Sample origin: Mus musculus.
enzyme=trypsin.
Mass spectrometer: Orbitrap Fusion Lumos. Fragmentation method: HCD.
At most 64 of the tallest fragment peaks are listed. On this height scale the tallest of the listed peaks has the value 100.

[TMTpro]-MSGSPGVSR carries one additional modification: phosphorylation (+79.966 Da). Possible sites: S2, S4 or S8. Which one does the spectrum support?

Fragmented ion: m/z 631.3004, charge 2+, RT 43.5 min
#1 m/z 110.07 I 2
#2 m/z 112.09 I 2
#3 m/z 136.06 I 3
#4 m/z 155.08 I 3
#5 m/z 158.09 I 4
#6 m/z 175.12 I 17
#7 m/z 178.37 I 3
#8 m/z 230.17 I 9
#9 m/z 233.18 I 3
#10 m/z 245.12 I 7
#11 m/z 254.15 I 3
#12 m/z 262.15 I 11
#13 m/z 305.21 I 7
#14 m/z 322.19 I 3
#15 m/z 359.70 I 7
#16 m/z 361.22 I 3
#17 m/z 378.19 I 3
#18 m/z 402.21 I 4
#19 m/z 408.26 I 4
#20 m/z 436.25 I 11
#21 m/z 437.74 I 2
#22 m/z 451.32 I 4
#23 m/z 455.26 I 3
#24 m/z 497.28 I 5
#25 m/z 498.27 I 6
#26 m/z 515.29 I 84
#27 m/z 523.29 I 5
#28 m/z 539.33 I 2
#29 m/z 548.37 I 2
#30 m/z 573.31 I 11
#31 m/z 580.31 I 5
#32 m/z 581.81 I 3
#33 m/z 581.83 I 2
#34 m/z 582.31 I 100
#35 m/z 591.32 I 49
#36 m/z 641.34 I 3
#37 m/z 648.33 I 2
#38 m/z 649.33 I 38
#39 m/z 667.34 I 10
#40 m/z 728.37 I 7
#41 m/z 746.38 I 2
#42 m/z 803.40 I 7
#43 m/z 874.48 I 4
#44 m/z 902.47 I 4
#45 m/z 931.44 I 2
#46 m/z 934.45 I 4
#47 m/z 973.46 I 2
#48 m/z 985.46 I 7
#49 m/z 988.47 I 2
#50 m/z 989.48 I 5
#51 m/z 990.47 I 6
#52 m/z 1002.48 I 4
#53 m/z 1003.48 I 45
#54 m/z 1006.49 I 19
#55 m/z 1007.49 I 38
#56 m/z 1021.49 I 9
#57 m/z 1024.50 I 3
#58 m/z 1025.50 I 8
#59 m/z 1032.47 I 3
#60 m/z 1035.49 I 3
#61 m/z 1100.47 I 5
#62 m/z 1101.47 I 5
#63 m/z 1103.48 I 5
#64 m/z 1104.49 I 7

Site: S4. Peptide: [TMTpro]-MSGS[Phospho]PGVSR. Supporting ion data: b2 at 523.29 and b3 at 580.31. Fit: S4, not S2. The fragment evidence, y2 at 262.15, y3 at 361.22 and y5 at 515.29, agrees with S4 but not with S8.

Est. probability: 99%
Labelled peaks: parent-H3PO4²⁺ 582.31; y5 515.29; b4-H3PO4 649.33; y1 175.12; b1 436.25; y2 262.15; tag ion 305.21; y8-H3PO4 728.37; b6-H3PO4 803.40; y2-NH3 245.12; y5-NH3 498.27; b3 580.31; y5-H2O 497.28; b2 523.29; y1-NH3 158.09; b7-H3PO4 902.47; a1 408.26; y3 361.22; internal-PG 155.08; internal-PGV 254.15; y7-H3PO4 641.34; immonium R-NH3 112.09; b5-H3PO4 746.38